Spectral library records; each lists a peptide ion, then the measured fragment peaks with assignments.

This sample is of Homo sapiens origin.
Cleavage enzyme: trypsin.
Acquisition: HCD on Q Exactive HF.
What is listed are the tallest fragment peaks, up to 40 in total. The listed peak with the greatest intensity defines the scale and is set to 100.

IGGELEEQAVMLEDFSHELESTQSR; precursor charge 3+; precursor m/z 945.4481
187.071(25) <GE internal>
228.134(32) <b3>
243.133(48) <EL internal>
244.092(62) <GGE internal>
258.108(35) <EQ internal>
303.986(30)
329.183(42) <a4>
357.176(100) <b4>
486.219(31)
578.287(42) <y5>
659.846(47)
707.328(31) <y6>
820.419(35) <y7>
839.387(44) <y14++>
904.910(82) <y15++>
927.451(34) <b9>
949.463(31) <y8>
954.442(68) <y16++>
965.544(48)
989.965(58) <y17++>
1045.483(36) <y18-NH3++>
1053.989(44) <y18++>
1086.511(28) <y9>
1109.508(26) <y19-H2O++>
1112.676(25)
1118.511(61) <y19++>
1173.547(31) <y10>
1174.534(40) <y20-NH3++>
1183.044(64) <y20++>
1239.574(32) <y21++>
1317.689(34)
1318.680(90)
1320.643(35)
1324.740(32)
1325.722(25)
1361.120(27) <y24++>
1435.664(30) <y12>
1564.682(31) <y13>
1677.777(24) <y14>
1808.808(36) <y15>
Conf.: near certain, 99%